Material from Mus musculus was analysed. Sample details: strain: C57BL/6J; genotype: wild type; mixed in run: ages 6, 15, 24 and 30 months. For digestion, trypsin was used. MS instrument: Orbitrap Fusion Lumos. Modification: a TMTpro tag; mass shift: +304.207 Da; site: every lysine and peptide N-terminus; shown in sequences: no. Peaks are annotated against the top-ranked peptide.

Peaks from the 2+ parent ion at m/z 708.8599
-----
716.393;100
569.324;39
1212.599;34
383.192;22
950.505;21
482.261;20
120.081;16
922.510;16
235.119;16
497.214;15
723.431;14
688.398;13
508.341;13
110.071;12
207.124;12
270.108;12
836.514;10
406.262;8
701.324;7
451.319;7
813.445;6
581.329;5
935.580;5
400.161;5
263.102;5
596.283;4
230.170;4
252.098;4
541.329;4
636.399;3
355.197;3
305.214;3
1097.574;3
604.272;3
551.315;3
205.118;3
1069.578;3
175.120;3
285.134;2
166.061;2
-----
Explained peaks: 205.118 [y2 +VS], 604.272 [y5 +HFD], 701.324 [y6 +P], 406.262 [b1 +T], 569.324 [b2 +Y], 716.393 [b3 +F], 813.445 [b4 +P], 950.505 [b5 +H], 1097.574 [b6 +F], 1212.599 [b7 +D], 551.315 [b2-H2O], 541.329 [a2], 688.398 [a3], 922.510 [a5], 1069.578 [a6], 207.124 [int(PH-CO)], 235.119 [int(PH)], 263.102 [int(FD)], 285.134 [int(HF)], 400.161 [int(HFD)], 497.214 [int(PHFD)], 596.283 [int(PHFDV)], 110.071 [immonium H], 120.081 [immonium F], 305.214 [cleaved tag]
First choice: TYFPHFDVS
Estimated confidence: 99%
PTMs: only the fixed ones
Chemical formula: C62[13C]7H94N12[15N]2O18
Theoretical neutral mass: 1415.7046 Da
Precursor error: +0.5 ppm
Backbone bonds with an ion: 7 of 8
Observed mass: 1415.705 Da
Order not fixed by the main ion series: V8-S9